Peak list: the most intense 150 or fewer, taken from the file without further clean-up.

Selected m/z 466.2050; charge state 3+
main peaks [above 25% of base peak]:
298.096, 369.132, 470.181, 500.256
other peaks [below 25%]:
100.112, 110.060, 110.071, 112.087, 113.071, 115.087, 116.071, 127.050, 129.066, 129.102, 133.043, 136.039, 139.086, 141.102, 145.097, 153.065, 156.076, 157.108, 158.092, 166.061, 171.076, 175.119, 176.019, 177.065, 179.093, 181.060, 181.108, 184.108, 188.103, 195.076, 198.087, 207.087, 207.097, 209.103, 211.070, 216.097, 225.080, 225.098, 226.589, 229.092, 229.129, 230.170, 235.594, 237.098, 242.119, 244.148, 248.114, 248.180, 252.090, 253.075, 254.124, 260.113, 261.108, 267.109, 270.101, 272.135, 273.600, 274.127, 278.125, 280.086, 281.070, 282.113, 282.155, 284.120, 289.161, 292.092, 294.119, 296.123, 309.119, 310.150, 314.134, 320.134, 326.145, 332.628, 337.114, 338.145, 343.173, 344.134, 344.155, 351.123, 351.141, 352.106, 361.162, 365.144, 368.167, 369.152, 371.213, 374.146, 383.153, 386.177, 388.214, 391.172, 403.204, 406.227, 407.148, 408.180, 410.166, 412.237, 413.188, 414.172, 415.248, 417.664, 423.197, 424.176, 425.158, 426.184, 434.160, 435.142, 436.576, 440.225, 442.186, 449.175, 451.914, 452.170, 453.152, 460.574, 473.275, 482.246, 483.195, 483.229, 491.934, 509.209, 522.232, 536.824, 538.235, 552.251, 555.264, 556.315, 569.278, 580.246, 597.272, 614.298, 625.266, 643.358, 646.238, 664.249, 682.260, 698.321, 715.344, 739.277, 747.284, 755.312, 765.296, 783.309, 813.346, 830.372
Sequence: C[Carbamidomethyl]HATPDTNPNNR
Estimated probability: 0.99
Modifications: carbamidomethylation on C1
Monoisotopic mass: 1395.5950 Da
Intensity explained: 66%
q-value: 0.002
Source protein: Uncharacterized protein (NEMVEDRAFT_v1g238064, A7RGF1)
Protein positions: 356-367
Order taken from the database: C1-H2
Peak labels: 110.071 (imm(H)), 112.087 (imm(R-NH3)), 133.043 (a1), 157.108 (y1-H2O), 158.092 (y1-NH3), 175.119 (y1), 181.108 (int. HA-CO), 188.103 (int. TN-CO), 198.087 (int. TN-H2O), 209.103 (int. HA), 216.097 (int. TN), 226.589 (b4-H2O(2+)), 229.092 (int. NN), 235.594 (b4(2+)), 242.119 (y4-NH3(2+)), 270.101 (a2), 272.135 (y2-NH3), 280.086 (b2-H2O), 284.120 (b5(2+)), 289.161 (y2), 296.123 (int. TPD-H2O), 298.096 (b2), 310.150 (int. HAT), 314.134 (int. TPD), 326.145 (int. NPN), 332.628 (b6-H2O(2+)), 351.123 (b3-H2O), 369.132 (b3), 383.153 (b7-H2O(2+)), 386.177 (y3-NH3), 403.204 (y3), 442.186 (a4), 449.175 (b8(2+)), 452.170 (b4-H2O), 470.181 (b4), 482.246 (y4-H2O), 483.229 (y4-NH3), 500.256 (y4), 597.272 (y5-NH3), 614.298 (y5), 664.249 (b6-H2O), 682.260 (b6), 698.321 (y6-NH3), 715.344 (y6), 755.312 (a7), 765.296 (b7-H2O), 783.309 (b7), 813.346 (y7-NH3), 830.372 (y7)

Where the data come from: The sample was obtained from Nematostella vectensis. Recorded for this sample: material: decellularized mesoglea (extracellular matrix). Digestion was done with trypsin. The spectra were recorded on Q Exactive.